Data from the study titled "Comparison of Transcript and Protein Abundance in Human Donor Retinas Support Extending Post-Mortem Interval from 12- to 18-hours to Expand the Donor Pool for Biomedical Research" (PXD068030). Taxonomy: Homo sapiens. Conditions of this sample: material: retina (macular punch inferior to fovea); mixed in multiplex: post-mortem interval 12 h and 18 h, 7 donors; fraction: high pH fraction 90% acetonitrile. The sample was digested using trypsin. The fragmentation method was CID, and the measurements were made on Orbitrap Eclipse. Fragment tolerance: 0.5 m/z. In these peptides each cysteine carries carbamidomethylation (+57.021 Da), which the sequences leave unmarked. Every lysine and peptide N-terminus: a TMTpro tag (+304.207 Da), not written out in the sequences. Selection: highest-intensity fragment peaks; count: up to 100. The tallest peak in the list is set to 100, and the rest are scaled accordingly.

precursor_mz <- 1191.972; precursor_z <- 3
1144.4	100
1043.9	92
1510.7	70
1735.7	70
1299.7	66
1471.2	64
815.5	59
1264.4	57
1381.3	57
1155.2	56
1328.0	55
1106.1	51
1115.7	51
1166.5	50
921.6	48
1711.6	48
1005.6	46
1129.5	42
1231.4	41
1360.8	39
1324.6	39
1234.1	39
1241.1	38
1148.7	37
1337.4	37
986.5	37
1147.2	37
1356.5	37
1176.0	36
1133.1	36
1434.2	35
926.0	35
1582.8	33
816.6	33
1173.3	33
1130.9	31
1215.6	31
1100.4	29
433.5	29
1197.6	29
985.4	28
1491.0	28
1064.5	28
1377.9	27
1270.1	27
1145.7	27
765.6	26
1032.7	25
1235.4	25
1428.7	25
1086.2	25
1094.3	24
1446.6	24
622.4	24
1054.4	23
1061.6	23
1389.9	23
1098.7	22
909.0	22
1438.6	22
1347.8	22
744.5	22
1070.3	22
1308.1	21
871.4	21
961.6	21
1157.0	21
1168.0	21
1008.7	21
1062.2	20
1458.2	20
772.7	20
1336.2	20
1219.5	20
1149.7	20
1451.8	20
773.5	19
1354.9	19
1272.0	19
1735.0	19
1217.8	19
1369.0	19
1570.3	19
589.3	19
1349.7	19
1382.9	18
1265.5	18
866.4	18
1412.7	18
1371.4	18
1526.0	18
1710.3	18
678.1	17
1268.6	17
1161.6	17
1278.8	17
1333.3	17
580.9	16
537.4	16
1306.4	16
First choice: GPVTIPYPLFQSHVEDLYVEGLPEGIPFR (confidence 90%)
Elemental formula: C163[13C]7H254N36[15N]2O46
Backbone bonds with an ion: 9 of 28
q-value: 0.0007
Protein: General transcription factor II-I (GTF2I, P78347)
Protein positions: 381-409
Taxon: Homo sapiens
Neutral mass: 3572.894 Da
Matched peaks: y5 589.3, y7 815.5, y20++ 1166.5, y22++ 1272.0, y25++ 1458.2, b7 1032.7, b8 1129.5, b10 1389.9, b13++ 871.4, b23++ 1428.7, b22-H2O++ 1371.4, y7 13C 816.6